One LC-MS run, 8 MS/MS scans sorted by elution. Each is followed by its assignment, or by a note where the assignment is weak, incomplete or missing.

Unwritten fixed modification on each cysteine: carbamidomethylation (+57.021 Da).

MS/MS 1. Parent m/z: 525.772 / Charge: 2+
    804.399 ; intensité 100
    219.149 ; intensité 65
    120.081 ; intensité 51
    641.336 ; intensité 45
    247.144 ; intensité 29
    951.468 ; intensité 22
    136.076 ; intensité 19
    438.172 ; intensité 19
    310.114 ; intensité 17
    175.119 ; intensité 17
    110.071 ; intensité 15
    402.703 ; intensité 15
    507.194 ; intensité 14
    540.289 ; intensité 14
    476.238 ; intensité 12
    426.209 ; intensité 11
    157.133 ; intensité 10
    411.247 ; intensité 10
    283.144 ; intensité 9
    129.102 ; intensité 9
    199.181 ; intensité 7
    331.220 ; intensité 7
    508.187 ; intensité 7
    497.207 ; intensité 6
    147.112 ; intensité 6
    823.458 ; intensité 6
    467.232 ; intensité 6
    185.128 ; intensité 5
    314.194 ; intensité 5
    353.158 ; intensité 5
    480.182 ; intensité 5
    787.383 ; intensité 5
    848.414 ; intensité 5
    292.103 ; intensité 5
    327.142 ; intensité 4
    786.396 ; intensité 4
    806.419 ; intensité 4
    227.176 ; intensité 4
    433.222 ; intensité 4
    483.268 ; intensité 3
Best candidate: VFYTEHVR 0.99
Modified residues: none
Intensity explained: 70%
Explained peaks: 110.071 (H immonium), 120.081 (F immonium), 136.076 (Y immonium), 175.119 (y1), 219.149 (a2), 247.144 (b2), 402.703 (y6++), 411.247 (y3), 467.232 (y7-H2O++), 476.238 (y7++), 540.289 (y4), 641.336 (y5), 786.396 (y6-H2O), 804.399 (y6), 951.468 (y7)

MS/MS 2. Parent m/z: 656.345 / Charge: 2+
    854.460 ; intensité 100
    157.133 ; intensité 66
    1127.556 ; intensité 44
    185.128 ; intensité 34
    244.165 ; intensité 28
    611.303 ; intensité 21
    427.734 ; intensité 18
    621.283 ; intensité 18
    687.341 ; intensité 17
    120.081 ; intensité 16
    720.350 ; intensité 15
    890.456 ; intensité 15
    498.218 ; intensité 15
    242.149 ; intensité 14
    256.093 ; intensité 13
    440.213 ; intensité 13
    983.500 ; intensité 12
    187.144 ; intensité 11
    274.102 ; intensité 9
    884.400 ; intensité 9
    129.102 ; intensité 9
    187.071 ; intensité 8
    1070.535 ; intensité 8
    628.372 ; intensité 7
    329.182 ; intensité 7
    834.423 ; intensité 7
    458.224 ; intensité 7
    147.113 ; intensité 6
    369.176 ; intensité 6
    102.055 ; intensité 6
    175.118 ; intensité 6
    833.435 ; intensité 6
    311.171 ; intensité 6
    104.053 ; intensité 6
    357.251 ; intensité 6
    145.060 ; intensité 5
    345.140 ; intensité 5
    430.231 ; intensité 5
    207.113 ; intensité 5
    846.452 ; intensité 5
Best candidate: ALGSEPEAAEIPK 0.99
Modified residues: none
Intensity explained: 72%
Explained peaks: 102.055 (E immonium), 129.102 (y1-H2O), 145.060 (internal GS), 147.113 (y1), 157.133 (a2), 185.128 (b2), 242.149 (b3), 244.165 (y2), 311.171 (b4-H2O), 329.182 (b4), 357.251 (y3), 369.176 (internal PEAA), 427.734 (y8++), 430.231 (a5), 440.213 (b5-H2O), 458.224 (b5), 498.218 (internal PEAAE), 611.303 (internal PEAAEI), 628.372 (y6), 854.460 (y8), 983.500 (y9), 1070.535 (y10), 1127.556 (y11)
Likely interfering peptide: GESFGLVGESGSGK (2+, m/z 655.82): 187.071 (b2), 274.102 (b3), 621.283 (y7), 720.350 (y8), 833.435 (y9), 890.456 (y10)

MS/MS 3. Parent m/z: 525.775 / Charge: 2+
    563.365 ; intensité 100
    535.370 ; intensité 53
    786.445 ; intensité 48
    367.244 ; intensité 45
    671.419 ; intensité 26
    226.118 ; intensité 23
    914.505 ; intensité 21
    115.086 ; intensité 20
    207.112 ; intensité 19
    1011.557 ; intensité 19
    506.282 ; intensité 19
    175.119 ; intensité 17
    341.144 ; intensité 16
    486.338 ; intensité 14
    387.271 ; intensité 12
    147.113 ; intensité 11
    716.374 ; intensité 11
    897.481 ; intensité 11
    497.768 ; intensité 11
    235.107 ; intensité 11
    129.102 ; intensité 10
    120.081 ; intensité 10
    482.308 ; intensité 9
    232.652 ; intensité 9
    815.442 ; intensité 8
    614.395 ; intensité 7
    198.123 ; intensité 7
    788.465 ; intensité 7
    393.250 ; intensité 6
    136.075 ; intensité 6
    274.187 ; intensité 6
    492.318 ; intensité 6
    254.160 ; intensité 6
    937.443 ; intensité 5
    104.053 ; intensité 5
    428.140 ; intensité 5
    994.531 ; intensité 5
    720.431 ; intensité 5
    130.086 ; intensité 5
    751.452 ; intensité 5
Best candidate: EGGSDIVFVK 0.90
Modified residues: none
Intensity explained: 9%
Explained peaks: 120.081 (F immonium), 129.102 (y1-H2O), 130.086 (y1-NH3), 147.113 (y1), 393.250 (y3), 428.140 (b5-H2O), 492.318 (y4), 720.431 (y6)
Likely interfering peptide: RPLPVPQDGQVLVR (3+, m/z 525.31): 175.119 (y1), 254.160 (b2), 274.187 (y2), 367.244 (b3), 387.271 (y3), 486.338 (y4), 563.365 (b5), 614.395 (y5), 671.419 (y6), 786.445 (y7), 914.505 (y8), 1011.557 (y9)

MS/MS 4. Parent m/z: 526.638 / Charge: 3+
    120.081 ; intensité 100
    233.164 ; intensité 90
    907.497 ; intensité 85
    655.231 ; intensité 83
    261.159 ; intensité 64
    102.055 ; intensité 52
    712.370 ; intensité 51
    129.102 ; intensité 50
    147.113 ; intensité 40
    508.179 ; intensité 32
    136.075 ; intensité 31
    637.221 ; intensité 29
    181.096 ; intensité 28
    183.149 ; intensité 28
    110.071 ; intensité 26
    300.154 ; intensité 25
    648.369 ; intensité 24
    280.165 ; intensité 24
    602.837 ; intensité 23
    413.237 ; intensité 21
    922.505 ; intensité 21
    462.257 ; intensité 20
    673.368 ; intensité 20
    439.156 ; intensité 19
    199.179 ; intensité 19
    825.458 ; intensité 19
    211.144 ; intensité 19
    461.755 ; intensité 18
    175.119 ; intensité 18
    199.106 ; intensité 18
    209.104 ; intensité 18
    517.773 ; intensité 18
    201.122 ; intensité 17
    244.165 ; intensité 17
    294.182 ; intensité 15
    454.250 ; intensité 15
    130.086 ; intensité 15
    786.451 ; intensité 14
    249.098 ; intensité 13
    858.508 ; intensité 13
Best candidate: FLLPTVPHNEALVK 0.90
Modified residues: none
Intensity explained: 46%
Explained peaks: 102.055 (E immonium), 110.071 (H immonium), 120.081 (F immonium), 129.102 (y1-H2O), 130.086 (y1-NH3), 147.113 (y1), 233.164 (a2), 261.159 (b2), 413.237 (internal EALV), 454.250 (y8++), 602.837 (y11++), 907.497 (y8)
Likely interfering peptide: HADDSEPLSM[Oxidation]LAFK (3+, m/z 526.25): 209.104 (b2), 294.182 (y2), 439.156 (b4), 655.231 (b6), 712.370 (y6), 922.505 (y8)

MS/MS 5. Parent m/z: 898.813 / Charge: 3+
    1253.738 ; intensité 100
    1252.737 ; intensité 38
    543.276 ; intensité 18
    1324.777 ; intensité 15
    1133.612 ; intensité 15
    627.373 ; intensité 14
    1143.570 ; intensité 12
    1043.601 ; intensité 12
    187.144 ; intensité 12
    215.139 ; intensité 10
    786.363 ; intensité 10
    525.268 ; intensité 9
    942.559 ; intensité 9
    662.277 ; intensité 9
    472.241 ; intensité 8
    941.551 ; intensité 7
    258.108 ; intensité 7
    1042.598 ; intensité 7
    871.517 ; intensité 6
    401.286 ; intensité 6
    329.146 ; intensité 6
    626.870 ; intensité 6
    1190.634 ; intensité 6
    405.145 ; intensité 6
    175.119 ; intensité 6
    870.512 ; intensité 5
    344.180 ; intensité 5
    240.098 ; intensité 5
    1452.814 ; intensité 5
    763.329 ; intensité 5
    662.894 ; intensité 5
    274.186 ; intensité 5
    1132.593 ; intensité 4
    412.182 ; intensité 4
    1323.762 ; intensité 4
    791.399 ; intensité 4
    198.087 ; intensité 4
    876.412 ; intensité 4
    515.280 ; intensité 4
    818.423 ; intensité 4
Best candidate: GSAVNPQAVVTVVDRPSSGITVNGDVR 0.60
Explained peaks: 175.119 (y1), 198.087 (b3-H2O), 274.186 (y2), 412.182 (b5-NH3), 1133.612 (y22++), 1190.634 (y23++)
Likely interfering peptide: TIEQAPLTANNAAVIIR (2+, m/z 898.00): 215.139 (b2), 344.180 (b3), 401.286 (y3), 472.241 (b4), 543.276 (b5), 870.512 (y8), 941.551 (y9), 1042.598 (y10), 1252.737 (y12)

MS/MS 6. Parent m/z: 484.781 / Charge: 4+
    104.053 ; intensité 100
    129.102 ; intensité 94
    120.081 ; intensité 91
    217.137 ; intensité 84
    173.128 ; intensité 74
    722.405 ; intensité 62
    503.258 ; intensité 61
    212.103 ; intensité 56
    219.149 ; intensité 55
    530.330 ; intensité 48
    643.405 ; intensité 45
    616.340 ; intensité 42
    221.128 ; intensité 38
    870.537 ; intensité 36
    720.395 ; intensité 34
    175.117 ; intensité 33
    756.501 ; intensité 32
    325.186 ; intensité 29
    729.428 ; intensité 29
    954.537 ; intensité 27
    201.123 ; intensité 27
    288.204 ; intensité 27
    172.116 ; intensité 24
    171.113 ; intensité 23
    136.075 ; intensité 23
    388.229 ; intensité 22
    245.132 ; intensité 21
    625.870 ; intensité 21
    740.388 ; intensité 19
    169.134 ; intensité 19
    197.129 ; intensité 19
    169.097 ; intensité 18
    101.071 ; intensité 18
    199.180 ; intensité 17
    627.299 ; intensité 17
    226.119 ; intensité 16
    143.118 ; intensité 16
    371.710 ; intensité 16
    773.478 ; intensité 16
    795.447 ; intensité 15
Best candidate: MLGLKPDKVPQLLDVNR 0.90
Modified residues: none
Intensity explained: 30%
Explained peaks: 101.071 (Q immonium), 104.053 (M immonium), 175.117 (y1), 217.137 (a2), 245.132 (b2), 388.229 (y3), 503.258 (y4), 616.340 (y5), 729.428 (y6), 954.537 (y8)
Likely interfering peptide: PNLLLELR (2+, m/z 484.30): 212.103 (b2), 288.204 (y2), 325.186 (b3), 530.330 (y4), 756.501 (y6), 870.537 (y7)

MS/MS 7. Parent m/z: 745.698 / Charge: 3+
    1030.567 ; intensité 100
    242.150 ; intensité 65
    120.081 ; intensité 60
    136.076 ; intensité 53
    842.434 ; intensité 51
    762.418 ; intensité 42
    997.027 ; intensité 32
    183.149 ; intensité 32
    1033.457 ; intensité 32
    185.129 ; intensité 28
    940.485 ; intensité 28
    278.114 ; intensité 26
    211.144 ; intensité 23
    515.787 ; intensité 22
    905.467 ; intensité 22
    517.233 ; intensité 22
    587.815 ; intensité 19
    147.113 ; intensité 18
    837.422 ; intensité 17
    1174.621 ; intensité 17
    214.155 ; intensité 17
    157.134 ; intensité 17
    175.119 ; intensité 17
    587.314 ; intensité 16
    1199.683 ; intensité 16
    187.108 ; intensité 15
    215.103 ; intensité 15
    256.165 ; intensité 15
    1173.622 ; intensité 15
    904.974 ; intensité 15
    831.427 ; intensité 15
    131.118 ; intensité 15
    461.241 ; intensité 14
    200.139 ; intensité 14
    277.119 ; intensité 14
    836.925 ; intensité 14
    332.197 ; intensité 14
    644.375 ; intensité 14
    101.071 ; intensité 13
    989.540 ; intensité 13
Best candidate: ALAITALGNEFTPAGEM[Oxidation]IDER 0.60
Explained peaks: 120.081 (F immonium), 157.134 (a2), 175.119 (y1), 185.129 (b2), 256.165 (b3), 517.233 (y9++), 1033.457 (y9)

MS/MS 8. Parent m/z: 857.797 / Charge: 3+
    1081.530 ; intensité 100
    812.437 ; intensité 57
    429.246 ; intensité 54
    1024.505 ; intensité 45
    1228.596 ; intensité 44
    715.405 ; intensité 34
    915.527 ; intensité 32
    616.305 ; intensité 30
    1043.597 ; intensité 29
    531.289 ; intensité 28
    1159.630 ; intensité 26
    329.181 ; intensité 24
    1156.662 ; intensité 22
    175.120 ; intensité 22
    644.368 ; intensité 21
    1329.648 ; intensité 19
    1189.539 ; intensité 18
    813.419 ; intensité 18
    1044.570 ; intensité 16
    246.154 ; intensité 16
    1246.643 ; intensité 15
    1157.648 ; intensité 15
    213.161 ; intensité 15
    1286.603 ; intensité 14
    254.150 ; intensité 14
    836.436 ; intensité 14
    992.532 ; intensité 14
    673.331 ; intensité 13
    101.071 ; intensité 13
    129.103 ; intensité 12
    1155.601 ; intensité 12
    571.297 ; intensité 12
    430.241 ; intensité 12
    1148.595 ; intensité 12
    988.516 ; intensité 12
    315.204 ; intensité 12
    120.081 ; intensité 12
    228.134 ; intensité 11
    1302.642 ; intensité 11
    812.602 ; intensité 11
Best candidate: SVGVLDAGATSCALILQSLALGVEAR 0.90
Modified residues: only the fixed ones
Intensity explained: 31%
Explained peaks: 101.071 (Q immonium), 175.120 (y1), 246.154 (y2), 329.181 (internal LQS), 531.289 (y5), 644.368 (y6), 715.405 (y7), 915.527 (y9), 992.532 (y20-NH3++), 1043.597 (y10), 1156.662 (y11), 1189.539 (b13), 1302.642 (b14)

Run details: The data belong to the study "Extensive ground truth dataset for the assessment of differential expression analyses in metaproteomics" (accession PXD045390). The peptides come from proteins digested with trypsin. For these measurements the instrument was Orbitrap Exploris 480 and fragmentation was done by HCD.